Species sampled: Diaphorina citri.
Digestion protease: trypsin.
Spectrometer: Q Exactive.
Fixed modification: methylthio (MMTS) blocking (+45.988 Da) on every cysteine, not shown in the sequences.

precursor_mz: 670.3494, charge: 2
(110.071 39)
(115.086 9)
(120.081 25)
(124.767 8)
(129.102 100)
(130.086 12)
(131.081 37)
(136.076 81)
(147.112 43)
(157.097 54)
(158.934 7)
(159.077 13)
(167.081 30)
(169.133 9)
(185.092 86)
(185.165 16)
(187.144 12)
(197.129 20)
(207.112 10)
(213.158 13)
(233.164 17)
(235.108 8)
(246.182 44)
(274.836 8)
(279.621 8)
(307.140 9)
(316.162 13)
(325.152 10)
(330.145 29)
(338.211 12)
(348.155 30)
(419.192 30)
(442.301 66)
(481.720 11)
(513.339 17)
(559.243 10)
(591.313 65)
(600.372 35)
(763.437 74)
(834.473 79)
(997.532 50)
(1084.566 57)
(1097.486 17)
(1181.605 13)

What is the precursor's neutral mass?
Applying (m/z − 1.00728) × 2 yields 1338.684 Da.

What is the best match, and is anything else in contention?
SAPSYAYSAPVVK
Conf.: very strong, 99%

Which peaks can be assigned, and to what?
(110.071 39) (none)
(115.086 9) (none)
(120.081 25) (none)
(124.767 8) (none)
(129.102 100) (y1-H2O)
(130.086 12) (y1-NH3)
(131.081 37) (a2)
(136.076 81) (imm. Y)
(147.112 43) (y1)
(157.097 54) (int(PS-CO))
(158.934 7) (none)
(159.077 13) (b2)
(167.081 30) (int(PS-H2O))
(169.133 9) (int(PV-CO))
(185.092 86) (int(PS))
(185.165 16) (none)
(187.144 12) (none)
(197.129 20) (int(PV))
(207.112 10) (int(YA-CO))
(213.158 13) (none)
(233.164 17) (none)
(235.108 8) (int(YA))
(246.182 44) (y2)
(274.836 8) (none)
(279.621 8) (none)
(307.140 9) (none)
(316.162 13) (none)
(325.152 10) (b4-H2O)
(330.145 29) (int(PSY-H2O))
(338.211 12) (none)
(348.155 30) (int(PSY))
(419.192 30) (int(APSY))
(442.301 66) (y4)
(481.720 11) (none)
(513.339 17) (y5)
(559.243 10) (none)
(591.313 65) (y11^2)
(600.372 35) (y6)
(763.437 74) (y7)
(834.473 79) (y8)
(997.532 50) (y9)
(1084.566 57) (y10)
(1097.486 17) (none)
(1181.605 13) (y11)